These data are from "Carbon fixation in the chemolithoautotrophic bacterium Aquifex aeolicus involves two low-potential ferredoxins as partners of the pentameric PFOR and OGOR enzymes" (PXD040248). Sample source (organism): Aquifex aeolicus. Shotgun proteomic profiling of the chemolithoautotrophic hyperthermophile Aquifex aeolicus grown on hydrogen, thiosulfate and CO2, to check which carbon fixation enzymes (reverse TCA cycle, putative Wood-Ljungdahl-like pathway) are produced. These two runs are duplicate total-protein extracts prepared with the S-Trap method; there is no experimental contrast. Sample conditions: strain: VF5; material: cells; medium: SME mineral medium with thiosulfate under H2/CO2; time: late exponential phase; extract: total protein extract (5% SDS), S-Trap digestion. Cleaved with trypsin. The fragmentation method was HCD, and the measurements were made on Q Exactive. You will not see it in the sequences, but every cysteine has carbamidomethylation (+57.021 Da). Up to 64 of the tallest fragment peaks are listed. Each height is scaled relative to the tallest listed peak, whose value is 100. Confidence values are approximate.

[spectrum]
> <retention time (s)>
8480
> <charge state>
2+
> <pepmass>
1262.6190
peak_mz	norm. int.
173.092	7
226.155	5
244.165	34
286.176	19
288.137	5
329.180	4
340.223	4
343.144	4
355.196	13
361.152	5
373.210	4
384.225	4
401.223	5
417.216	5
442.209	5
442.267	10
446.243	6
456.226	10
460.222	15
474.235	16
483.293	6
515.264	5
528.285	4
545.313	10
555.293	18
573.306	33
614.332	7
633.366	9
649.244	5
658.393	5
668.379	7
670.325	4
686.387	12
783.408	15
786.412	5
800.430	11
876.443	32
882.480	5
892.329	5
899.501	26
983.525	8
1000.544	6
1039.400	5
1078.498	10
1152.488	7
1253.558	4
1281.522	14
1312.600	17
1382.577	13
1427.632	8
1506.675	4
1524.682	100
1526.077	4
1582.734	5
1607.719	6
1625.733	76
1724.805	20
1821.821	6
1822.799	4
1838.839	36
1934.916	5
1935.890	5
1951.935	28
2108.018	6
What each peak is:
244.165: y2
373.210: y3
633.366: y5
876.443: y8
1078.498: y10
1312.600: y12
1427.632: y13
1524.682: y14
1625.733: y15
1724.805: y16
1838.839: y17
1951.935: y18
2108.018: y20
173.092: b2
286.176: b3
417.216: b4
474.235: b5
573.306: b6
686.387: b7
800.430: b8
899.501: b9
1000.544: b10
226.155: y2-H2O
355.196: y3-H2O
1506.675: y14-H2O
1607.719: y15-H2O
1821.821: y17-NH3
1934.916: y18-NH3
456.226: b5-H2O
555.293: b6-H2O
668.379: b7-H2O
783.408: b8-NH3
882.480: b9-NH3
983.525: b10-NH3
446.243: a5
545.313: a6
658.393: a7
288.137: MGV internal
384.225: GVLN internal
401.223: IMGV internal
649.244: PDSFSD internal
Rank 1: TAIMGVLNVTPDSFSDGGEFLEPK
Est. probability: 0.99
Not ruled out: none found
PTMs: none; Chemical formula: C112H174N26O38S; Precursor mass error: +1.2 ppm; Share of listed intensity explained: 82%; Backbone bonds with an ion: 16 of 23; Protein's organism: Aquifex aeolicus; Measured neutral mass: 2523.223 Da